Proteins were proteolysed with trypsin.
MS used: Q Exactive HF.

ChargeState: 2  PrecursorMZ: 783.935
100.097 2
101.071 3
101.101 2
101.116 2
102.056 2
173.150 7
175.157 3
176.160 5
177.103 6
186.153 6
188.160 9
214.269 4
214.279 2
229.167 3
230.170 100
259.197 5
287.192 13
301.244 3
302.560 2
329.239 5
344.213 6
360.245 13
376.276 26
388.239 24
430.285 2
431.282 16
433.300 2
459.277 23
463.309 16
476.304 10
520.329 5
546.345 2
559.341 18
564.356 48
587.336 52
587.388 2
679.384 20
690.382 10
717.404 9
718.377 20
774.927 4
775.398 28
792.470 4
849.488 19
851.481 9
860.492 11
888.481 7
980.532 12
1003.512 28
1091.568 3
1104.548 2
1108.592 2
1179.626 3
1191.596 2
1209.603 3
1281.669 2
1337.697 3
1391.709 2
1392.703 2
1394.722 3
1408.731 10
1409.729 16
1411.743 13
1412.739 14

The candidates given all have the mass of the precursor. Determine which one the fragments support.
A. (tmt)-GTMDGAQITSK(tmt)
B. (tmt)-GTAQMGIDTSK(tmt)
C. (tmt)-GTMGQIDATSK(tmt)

Answer: B

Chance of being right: 99%
Peaks accounted for: 101.071 -> immonium Q | 230.170 -> tag ion | 259.197 -> a1 | 287.192 -> b1 | 360.245 -> a2 | 376.276 -> y1 | 388.239 -> b2 | 431.282 -> a3 | 459.277 -> b3 | 463.309 -> y2 | 546.345 -> y3-H2O | 559.341 -> a4 | 564.356 -> y3 | 587.336 -> b4 | 679.384 -> y4 | 690.382 -> a5 | 718.377 -> b5 | 774.927 -> precursor-H2O(2+) | 775.398 -> b6 | 792.470 -> y5 | 849.488 -> y6 | 860.492 -> a7 | 888.481 -> b7 | 980.532 -> y7 | 1003.512 -> b8 | 1091.568 -> y8-NH3 | 1104.548 -> b9 | 1108.592 -> y8 | 1179.626 -> y9 | 1191.596 -> b10